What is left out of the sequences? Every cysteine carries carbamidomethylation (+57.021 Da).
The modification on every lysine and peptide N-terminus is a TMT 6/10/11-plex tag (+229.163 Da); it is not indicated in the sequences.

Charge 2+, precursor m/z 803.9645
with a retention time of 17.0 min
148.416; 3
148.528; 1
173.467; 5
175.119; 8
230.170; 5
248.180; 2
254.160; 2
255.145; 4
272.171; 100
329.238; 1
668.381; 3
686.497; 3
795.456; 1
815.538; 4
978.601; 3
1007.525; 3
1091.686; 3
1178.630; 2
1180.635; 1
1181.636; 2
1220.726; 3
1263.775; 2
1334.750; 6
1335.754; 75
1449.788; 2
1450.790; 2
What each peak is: 175.119 y(1); 272.171 y(2); 329.238 b(1); 686.497 b(2); 815.538 b(3); 978.601 b(4); 1091.686 b(5); 1220.726 b(6); 1335.754 b(7); 668.381 b(7)²⁺; 254.160 y(2)-H2O; 255.145 y(2)-NH3; 795.456 precursor-NH3²⁺; 230.170 cleaved tag
Best candidate: VKEYIEDPR, probability 0.99
Mods: only the fixed ones | Molecular formula: C67[13C]8H121N15[15N]2O21 | Backbone bonds with an ion: 8 of 8 | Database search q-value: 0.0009 | Order not fixed by the main ion series: none

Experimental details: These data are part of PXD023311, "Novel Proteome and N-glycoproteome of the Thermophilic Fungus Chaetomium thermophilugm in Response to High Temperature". Species sampled: Thermochaetoides thermophila. Recorded for this sample: strain: CGMCC 3.17990; material: mycelium; medium: CCM medium; time: 3 days growth; temperature: 30, 50 and 55 °C mixed in one TMT set; fraction: 15. The enzyme used for digestion was trypsin. Measured on Q Exactive Plus (HCD).